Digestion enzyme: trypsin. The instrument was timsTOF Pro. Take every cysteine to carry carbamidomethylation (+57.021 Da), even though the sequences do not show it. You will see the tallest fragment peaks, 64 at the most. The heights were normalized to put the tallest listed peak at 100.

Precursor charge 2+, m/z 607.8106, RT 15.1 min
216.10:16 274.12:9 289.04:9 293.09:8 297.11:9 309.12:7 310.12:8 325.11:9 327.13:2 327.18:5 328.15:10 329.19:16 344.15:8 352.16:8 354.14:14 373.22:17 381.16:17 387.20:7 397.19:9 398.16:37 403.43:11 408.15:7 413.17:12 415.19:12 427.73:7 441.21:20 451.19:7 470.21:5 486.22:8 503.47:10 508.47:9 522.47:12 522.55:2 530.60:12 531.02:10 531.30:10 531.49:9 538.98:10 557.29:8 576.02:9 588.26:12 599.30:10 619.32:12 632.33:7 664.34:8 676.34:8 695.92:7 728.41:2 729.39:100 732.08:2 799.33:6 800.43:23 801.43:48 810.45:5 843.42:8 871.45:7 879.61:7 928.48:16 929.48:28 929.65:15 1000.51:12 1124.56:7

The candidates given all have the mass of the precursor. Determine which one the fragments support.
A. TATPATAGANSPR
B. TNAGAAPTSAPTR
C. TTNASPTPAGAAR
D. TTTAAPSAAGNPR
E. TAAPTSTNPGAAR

TNAGAAPTSAPTR, option B. Matched b and y ions by option: 2 for A, 12 for B, 1 for C, 1 for D and 2 for E.

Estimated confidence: near certain, 99%
Assignments:
| m/z | ion |
|---|---|
| 373.22 | y3 |
| 531.30 | y5 |
| 632.33 | y6 |
| 729.39 | y7 |
| 800.43 | y8 |
| 871.45 | y9 |
| 928.48 | y10 |
| 557.29 | y12(2+) |
| 216.10 | b2 |
| 344.15 | b4 |
| 415.19 | b5 |
| 486.22 | b6 |
| 327.13 | b4-17 |
| 397.19 | b5-18 |
| 398.16 | b5-17 |
| 599.30 | p-17(2+) |